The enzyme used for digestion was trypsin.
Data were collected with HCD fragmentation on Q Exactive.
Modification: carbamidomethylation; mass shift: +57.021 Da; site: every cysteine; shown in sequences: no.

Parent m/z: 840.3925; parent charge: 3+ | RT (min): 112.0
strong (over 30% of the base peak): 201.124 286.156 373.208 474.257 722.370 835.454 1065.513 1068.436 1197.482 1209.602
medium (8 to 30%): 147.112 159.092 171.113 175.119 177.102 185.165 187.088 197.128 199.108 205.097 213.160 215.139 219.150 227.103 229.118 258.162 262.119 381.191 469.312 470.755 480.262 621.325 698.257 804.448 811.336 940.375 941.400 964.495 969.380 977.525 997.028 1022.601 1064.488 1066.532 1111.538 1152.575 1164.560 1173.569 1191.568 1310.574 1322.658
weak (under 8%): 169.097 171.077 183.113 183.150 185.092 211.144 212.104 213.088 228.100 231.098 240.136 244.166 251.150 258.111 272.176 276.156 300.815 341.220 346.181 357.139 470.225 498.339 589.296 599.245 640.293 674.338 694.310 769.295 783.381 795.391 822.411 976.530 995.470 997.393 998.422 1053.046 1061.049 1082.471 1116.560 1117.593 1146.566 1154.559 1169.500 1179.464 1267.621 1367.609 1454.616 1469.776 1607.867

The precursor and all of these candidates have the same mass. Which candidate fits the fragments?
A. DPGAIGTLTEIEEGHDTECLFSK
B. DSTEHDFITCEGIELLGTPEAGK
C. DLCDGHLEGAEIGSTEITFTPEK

The answer is C.

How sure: confident, 99%
Assignments: y1+ at 147.112, int(IG) at 171.113, int(IT-H2O) at 197.128, int(TP) at 199.108, a2+ at 201.124, int(TE-H2O) at 213.088, int(IT) at 215.139, int(PE) at 227.103, b2+ at 229.118, int(TE) at 231.098, int(HL) at 251.150, y2+ at 276.156, y3+ at 373.208, y4+ at 474.257, b11++ at 599.245, y5+ at 621.325, b6+ at 698.257, y6+ at 722.370, b7+ at 811.336, y7+ at 835.454, b8+ at 940.375, y8+ at 964.495, b9+ at 997.393, b10+ at 1068.436, y10+ at 1152.575, b11-H2O+ at 1179.464, y11-H2O+ at 1191.568, b11+ at 1197.482, y11+ at 1209.602, b12+ at 1310.574, y12+ at 1322.658, b13+ at 1367.609, b14+ at 1454.616